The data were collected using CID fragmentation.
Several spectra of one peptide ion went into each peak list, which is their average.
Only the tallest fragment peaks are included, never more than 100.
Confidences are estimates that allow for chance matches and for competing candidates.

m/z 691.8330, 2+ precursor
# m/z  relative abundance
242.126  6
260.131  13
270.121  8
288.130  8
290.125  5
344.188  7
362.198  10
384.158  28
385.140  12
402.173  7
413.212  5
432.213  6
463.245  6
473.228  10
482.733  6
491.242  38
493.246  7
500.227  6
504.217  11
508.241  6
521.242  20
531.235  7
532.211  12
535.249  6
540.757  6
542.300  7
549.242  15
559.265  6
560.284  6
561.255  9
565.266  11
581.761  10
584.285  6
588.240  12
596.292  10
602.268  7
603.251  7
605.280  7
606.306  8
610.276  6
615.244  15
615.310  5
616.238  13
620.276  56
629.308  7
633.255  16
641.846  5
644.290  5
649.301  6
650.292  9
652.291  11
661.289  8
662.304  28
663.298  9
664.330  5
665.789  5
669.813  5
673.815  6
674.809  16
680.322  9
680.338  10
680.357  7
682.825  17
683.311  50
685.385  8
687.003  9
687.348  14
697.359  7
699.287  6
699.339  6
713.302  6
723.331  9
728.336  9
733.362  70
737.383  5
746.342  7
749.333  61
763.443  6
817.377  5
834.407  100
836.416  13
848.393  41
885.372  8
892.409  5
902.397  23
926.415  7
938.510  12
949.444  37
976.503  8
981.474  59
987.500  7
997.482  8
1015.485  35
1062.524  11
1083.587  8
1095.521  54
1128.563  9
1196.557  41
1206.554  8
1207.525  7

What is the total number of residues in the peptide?
Its length is 11 residues.

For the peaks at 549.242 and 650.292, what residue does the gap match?
The interval measures 101.050 and matches threonine (T), residue mass 101.048.

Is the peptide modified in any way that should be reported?
No, nothing to report.

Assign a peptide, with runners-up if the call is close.
WTNFTLEEQSK
Chance of being right: 99%

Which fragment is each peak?
* 260.131 = a2
* 270.121 = b2-H2O
* 288.130 = b2
* 344.188 = y3-H2O
* 362.198 = y3
* 384.158 = b3-H2O
* 385.140 = b3-NH3
* 402.173 = b3
* 473.228 = y4-H2O
* 482.733 = y8-NH3²⁺
* 491.242 = y4
* 500.227 = int LEEQ
* 521.242 = a4
* 531.235 = b4-H2O
* 532.211 = b4-NH3
* 549.242 = b4
* 602.268 = y5-H2O
* 603.251 = y5-NH3
* 620.276 = y5
* 633.255 = b5-NH3
* 650.292 = b5
* 682.825 = prec-H2O²⁺
* 683.311 = prec-NH3²⁺
* 733.362 = y6
* 746.342 = b6-NH3
* 817.377 = y7-NH3
* 834.407 = y7
* 892.409 = b7
* 981.474 = y8
* 1095.521 = y9
* 1196.557 = y10

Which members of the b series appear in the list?
b2, b3, b4, b5 and b7.

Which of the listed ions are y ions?
y3, y4, y5, y6, y7, y8, y9 and y10.

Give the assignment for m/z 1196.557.
The ion y10 gives the peak at m/z 1196.557; it corresponds to the last 10 residues (TNFTLEEQSK), charge 1+.